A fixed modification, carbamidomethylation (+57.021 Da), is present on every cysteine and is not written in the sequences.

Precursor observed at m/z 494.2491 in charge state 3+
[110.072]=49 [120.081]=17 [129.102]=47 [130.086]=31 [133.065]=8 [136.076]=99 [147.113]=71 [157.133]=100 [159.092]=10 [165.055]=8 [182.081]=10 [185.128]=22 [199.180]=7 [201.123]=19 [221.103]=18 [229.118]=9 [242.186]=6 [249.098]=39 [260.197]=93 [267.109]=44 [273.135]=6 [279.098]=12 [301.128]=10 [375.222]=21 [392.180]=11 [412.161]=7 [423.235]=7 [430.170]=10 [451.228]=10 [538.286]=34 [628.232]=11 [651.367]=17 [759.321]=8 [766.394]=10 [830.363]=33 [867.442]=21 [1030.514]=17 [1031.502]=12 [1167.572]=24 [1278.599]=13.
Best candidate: ALEHYTDLYDIK
Est. probability: 99%
Other possibilities: none
Modified residues: none
Elemental formula: C68H101N15O22
Precursor neutral mass: 1479.725 Da
Order not shown by the fragments: A1-L2
Fragment ions: 147.113 (y1) | 260.197 (y2) | 375.222 (y3) | 538.286 (y4) | 651.367 (y5) | 766.394 (y6) | 867.442 (y7) | 1030.514 (y8) | 1167.572 (y9) | 185.128 (b2) | 451.228 (b4) | 830.363 (b7) | 129.102 (y1-H2O) | 130.086 (y1-NH3) | 242.186 (y2-H2O) | 1278.599 (y10-H2O) | 157.133 (a2) | 423.235 (a4) | 201.123 (internal-DL-CO) | 229.118 (internal-DL) | 249.098 (internal-EH-H2O) | 267.109 (internal-EH) | 273.135 (internal-HY-CO) | 279.098 (internal-YD) | 301.128 (internal-HY) | 392.180 (internal-DLY) | 412.161 (internal-EHY-H2O) | 430.170 (internal-EHY) | 110.072 (immonium H) | 136.076 (immonium Y)

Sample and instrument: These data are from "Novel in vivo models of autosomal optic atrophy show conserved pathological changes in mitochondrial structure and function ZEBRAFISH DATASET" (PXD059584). Organism of origin: Danio rerio. Sample conditions: material: larval heads. enzyme=trypsin. The mass spectrometer used for acquisition was Q Exactive. Processing: isotope clusters collapsed and converted to charge 1; other peaks left as measured.